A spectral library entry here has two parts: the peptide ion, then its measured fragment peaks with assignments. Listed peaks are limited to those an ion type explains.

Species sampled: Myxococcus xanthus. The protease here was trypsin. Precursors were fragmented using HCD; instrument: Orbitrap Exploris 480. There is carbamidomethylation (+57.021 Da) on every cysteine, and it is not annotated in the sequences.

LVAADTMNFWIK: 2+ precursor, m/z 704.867
m/z = 258.109 | intensity = 71 | label = internal-AAD
m/z = 260.197 | intensity = 73 | label = y2
m/z = 284.197 | intensity = 336 | label = b3
m/z = 334.154 | intensity = 26 | label = internal-FW
m/z = 355.233 | intensity = 48 | label = b4
m/z = 359.157 | intensity = 27 | label = internal-AADT
m/z = 446.276 | intensity = 189 | label = y3
m/z = 579.238 | intensity = 26 | label = internal-MNFW
m/z = 589.783 | intensity = 26 | label = y10-H2O++
m/z = 593.346 | intensity = 100 | label = y4
m/z = 639.816 | intensity = 27 | label = y11-NH3++
m/z = 707.392 | intensity = 145 | label = y5
m/z = 838.429 | intensity = 170 | label = y6
m/z = 939.472 | intensity = 228 | label = y7
m/z = 1036.488 | intensity = 31 | label = y8-H2O
m/z = 1037.490 | intensity = 33 | label = y8-H2O iso1
m/z = 1054.503 | intensity = 368 | label = y8
m/z = 1107.534 | intensity = 29 | label = y9-H2O
m/z = 1125.539 | intensity = 368 | label = y9
m/z = 1178.574 | intensity = 40 | label = y10-H2O
m/z = 1179.571 | intensity = 51 | label = y10-H2O iso1
m/z = 1196.578 | intensity = 1000 | label = y10
m/z = 1295.650 | intensity = 73 | label = y11
Confidence: 99%

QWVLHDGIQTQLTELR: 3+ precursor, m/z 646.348
m/z = 288.203 | intensity = 561 | label = y2
m/z = 409.703 | intensity = 397 | label = b7-H2O++
m/z = 410.199 | intensity = 213 | label = b7-NH3++
m/z = 518.294 | intensity = 975 | label = y4
m/z = 530.271 | intensity = 211 | label = b9-H2O++
m/z = 530.773 | intensity = 227 | label = b9-NH3++
m/z = 631.378 | intensity = 958 | label = y5
m/z = 640.349 | intensity = 453 | label = parent-H2O+++
m/z = 759.438 | intensity = 774 | label = y6
m/z = 762.409 | intensity = 272 | label = y13++
m/z = 819.371 | intensity = 467 | label = b7-NH3
m/z = 860.487 | intensity = 1000 | label = y7
m/z = 931.479 | intensity = 245 | label = b8-H2O
m/z = 932.468 | intensity = 664 | label = b8-NH3
m/z = 988.546 | intensity = 580 | label = y8
m/z = 1060.522 | intensity = 246 | label = b9-NH3
m/z = 1158.659 | intensity = 218 | label = y10
Confidence: 99%